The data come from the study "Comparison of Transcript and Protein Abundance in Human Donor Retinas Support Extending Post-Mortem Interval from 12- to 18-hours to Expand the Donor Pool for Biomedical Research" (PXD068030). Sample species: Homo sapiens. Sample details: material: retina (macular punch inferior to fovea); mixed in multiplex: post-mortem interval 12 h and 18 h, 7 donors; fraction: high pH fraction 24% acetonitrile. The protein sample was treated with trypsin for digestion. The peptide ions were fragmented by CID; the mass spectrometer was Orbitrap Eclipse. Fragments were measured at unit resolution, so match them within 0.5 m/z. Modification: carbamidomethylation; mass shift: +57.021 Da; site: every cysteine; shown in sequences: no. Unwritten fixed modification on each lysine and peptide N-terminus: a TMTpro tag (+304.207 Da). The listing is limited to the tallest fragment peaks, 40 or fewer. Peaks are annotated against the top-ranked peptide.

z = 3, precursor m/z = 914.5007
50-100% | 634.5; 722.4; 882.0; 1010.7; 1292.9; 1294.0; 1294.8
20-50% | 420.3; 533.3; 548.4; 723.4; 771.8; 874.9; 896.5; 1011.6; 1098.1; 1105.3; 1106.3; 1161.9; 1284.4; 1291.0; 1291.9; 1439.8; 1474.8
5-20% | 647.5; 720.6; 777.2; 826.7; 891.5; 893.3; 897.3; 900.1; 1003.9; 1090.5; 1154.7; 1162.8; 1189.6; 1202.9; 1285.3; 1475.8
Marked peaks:
y_6 722.4
y_7 +K 1154.7
y_8^2 +L 634.5
y_10 +GD 1439.8
y_10^2 720.6
y_11^2 +I 777.2
y_12^2 +V 826.7
y_17^2 1105.3
y_18^2 +I 1161.9
b_1 +D 420.3
b_2 +I 533.3
b_7 1090.5
b_8 +V 1189.6
b_11 +IGD 1474.8
b_13^2 +LK 1010.7
b_17^2 1202.9
b_18^2 +Y 1284.4
y_13-H2O^2 882.0
y_6 isotope 723.4
b_11 isotope 1475.8
Peptide: DIPTTEEVIGDLKPGTEYR
Reliability: 99%
PTMs: only the fixed ones
Chemical formula: C109[13C]14H199N25[15N]4O40
Precursor error: +0.8 ppm
Explained intensity: 53%
Backbone bonds with an ion: 10 of 18
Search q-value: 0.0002
Neutral mass: 2740.480 Da
Order not fixed by the main ion series: P3-E7, G10-D11, P14-E17